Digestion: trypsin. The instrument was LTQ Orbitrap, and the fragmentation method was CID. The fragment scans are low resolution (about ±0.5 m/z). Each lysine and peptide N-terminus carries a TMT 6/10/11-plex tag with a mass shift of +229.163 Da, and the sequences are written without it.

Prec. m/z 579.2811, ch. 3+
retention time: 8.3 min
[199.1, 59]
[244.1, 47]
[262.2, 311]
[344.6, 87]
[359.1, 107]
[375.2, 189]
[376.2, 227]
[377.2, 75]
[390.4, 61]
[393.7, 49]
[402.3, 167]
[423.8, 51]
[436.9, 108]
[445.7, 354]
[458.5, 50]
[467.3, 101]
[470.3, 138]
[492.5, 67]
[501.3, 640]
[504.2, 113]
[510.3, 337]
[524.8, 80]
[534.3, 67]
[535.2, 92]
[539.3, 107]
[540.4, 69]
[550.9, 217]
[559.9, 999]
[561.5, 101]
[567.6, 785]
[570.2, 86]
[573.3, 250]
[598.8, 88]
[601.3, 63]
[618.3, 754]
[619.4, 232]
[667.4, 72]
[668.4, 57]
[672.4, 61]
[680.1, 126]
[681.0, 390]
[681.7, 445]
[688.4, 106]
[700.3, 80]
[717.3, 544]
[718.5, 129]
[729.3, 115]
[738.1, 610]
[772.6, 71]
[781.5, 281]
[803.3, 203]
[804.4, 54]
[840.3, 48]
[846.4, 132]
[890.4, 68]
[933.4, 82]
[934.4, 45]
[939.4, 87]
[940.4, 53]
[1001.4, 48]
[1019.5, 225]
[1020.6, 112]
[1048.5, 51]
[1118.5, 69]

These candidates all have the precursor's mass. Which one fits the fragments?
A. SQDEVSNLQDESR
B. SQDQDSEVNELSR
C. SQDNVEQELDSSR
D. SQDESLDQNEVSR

B
Matched b and y ions stand at 4 for A, 19 for B, 3 for C and 5 for D.

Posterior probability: 99%
Labelled peaks: 262.2 y_2, 375.2 y_3, 504.2 y_4, 618.3 y_5, 717.3 y_6, 359.1 y_6^2, 846.4 y_7, 423.8 y_7^2, 933.4 y_8, 467.3 y_8^2, 1048.5 y_9, 524.8 y_9^2, 688.4 b_4, 344.6 b_4^2, 803.3 b_5, 402.3 b_5^2, 890.4 b_6, 445.7 b_6^2, 1019.5 b_7, 510.3 b_7^2, 1118.5 b_8, 559.9 b_8^2, 681.7 b_10^2, 738.1 b_11^2, 781.5 b_12^2, 244.1 y_2-H2O, 601.3 y_5-NH3, 700.3 y_6-NH3, 436.9 b_6-H2O^2, 1001.4 b_7-H2O, 501.3 b_7-H2O^2, 550.9 b_8-H2O^2, 672.4 b_10-H2O^2, 573.3 precursor-H2O^3, 619.4 y_5 13C, 718.5 y_6 13C, 804.4 b_5 13C, 934.4 y_8 13C, 1020.6 b_7 13C